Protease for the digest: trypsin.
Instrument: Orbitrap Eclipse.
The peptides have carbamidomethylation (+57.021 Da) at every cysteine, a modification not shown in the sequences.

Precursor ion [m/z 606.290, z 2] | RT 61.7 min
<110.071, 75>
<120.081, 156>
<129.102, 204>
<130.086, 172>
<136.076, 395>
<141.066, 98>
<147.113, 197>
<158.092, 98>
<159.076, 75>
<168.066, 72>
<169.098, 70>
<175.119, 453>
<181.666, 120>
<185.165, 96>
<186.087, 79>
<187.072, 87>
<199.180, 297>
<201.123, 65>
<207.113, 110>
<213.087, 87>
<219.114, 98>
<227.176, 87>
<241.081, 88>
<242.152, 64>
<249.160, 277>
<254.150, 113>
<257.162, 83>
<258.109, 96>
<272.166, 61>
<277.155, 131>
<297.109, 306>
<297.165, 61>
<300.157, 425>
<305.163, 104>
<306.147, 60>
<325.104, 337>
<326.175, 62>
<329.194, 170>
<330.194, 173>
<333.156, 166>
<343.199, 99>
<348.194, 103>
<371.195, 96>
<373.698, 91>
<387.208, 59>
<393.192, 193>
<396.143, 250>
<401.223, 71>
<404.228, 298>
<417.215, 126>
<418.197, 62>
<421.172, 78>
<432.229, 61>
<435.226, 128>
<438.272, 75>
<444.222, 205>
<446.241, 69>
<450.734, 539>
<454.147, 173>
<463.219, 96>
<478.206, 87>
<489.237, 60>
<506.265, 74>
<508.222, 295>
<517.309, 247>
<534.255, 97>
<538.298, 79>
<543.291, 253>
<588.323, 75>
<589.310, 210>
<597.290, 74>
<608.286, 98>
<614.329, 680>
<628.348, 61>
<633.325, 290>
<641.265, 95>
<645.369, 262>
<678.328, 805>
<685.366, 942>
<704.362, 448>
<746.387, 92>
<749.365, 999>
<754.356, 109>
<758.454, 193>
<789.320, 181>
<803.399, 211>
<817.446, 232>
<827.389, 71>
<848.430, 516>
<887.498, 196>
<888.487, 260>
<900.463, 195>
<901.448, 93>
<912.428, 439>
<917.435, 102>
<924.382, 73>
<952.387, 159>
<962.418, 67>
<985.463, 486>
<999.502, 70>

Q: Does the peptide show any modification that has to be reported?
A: Yes, this peptide has oxidation on M10.

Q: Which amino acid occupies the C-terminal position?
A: Arginine (R).

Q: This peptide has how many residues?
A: Residues: 11.

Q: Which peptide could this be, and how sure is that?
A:
#1 ADLYAAVDAM[Oxidation]R (confidence 0.99)

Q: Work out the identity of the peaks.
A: 136.076 [imm. Y]; 158.092 [y1-NH3]; 159.076 [a2]; 175.119 [y1]; 187.072 [b2]; 242.152 [internal AAV]; 300.157 [b3]; 306.147 [internal YAA]; 329.194 [y3-CH4SO]; 348.194 [internal LYA]; 393.192 [y3]; 435.226 [a4]; 444.222 [y4-CH4SO]; 463.219 [b4]; 506.265 [a5]; 508.222 [y4]; 534.255 [b5]; 543.291 [y5-CH4SO]; 597.290 [parent-H2O++]; 614.329 [y6-CH4SO]; 678.328 [y6]; 685.366 [y7-CH4SO]; 704.362 [b7]; 749.365 [y7]; 848.430 [y8-CH4SO]; 912.428 [y8]

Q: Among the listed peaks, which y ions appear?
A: y1, y3, y4, y6, y7 and y8.